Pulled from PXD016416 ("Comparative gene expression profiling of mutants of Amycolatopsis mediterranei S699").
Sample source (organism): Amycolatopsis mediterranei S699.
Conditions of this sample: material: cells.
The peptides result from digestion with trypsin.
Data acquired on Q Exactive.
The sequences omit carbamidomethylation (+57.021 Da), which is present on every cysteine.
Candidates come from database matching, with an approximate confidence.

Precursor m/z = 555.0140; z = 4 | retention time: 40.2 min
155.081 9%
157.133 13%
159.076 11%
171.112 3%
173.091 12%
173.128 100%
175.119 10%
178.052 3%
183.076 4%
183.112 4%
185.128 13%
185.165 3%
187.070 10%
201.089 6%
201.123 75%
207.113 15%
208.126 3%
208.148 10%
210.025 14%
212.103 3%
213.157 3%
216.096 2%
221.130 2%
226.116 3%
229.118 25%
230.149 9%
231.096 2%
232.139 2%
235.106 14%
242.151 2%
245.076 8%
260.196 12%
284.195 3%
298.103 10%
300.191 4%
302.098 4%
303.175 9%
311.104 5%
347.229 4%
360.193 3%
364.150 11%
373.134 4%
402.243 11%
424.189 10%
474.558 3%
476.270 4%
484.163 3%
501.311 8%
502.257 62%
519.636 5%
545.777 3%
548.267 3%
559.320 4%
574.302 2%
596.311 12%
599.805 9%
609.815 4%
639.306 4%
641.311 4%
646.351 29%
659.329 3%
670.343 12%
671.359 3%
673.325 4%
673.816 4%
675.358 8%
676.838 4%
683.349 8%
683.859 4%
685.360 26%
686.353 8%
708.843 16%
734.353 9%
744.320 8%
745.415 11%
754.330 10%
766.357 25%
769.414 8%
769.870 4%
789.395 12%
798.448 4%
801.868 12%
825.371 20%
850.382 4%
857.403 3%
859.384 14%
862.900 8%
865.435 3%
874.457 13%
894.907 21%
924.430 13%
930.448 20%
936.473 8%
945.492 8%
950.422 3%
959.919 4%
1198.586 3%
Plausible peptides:
1. SLVEADADAM[Oxidation]DADKVGHETVK: 99%
Chemical formula: C91H149N25O37S
Calculated mass: 2216.0267 Da
Precursor mass error: +0.1 ppm
Bond coverage: 13 of 20
Protein match: ATP synthase subunit alpha (atpA, A0A9R0P570)
Organism: Amycolatopsis mediterranei
Measured neutral mass: 2216.027 Da
Stretches of unproven order: S1-L2, D11-K14, G16-H17, T19-K21
Fragment annotation: a2 (173.13), b2-18 (183.11), b2 (201.12), b3 (300.19), int DAD (302.10), y3 (347.23), int ADAD (373.13), y4 (476.27), y5-17 (596.31), y11(2+) (599.81), y6 (670.34), y12(2+) (673.33), y13-64(2+) (676.84), y13(2+) (708.84), y14-64(2+) (734.35), y14(2+) (766.36), y7 (769.41), y15-64(2+) (769.87), y15(2+) (801.87), y16-18(2+) (850.38), y16(2+) (859.38), y17-64(2+) (862.90), y17(2+) (894.91), y18-18(2+) (950.42), y11 (1198.59)